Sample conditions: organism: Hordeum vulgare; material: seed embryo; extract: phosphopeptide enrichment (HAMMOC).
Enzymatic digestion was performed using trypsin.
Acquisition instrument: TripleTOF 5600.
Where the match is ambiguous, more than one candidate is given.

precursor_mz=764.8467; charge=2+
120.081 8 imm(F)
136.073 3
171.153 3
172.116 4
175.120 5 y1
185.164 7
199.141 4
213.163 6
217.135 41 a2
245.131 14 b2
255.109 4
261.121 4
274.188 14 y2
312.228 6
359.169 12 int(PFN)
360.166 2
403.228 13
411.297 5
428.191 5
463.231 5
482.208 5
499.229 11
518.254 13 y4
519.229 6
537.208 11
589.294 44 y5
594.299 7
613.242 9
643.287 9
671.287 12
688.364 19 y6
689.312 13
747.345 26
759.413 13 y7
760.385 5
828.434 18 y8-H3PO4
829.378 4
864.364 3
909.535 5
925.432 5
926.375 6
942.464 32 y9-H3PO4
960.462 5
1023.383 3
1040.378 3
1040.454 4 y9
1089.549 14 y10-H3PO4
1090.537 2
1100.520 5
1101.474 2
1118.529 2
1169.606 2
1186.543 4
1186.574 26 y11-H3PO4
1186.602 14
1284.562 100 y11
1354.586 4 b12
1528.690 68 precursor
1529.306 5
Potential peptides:
#1 MIPFNS[+79.9663]AVAEDVR - 98%
Molecular formula: C63H102N17O23PS | Calculated mass: 1527.6793 Da | Error: -0.3 ppm | Matched intensity: 64% | Precursor neutral mass: 1527.679 Da | Order not fixed by the main ion series: M1-I2, P3-F4, N5-S6, E10-D11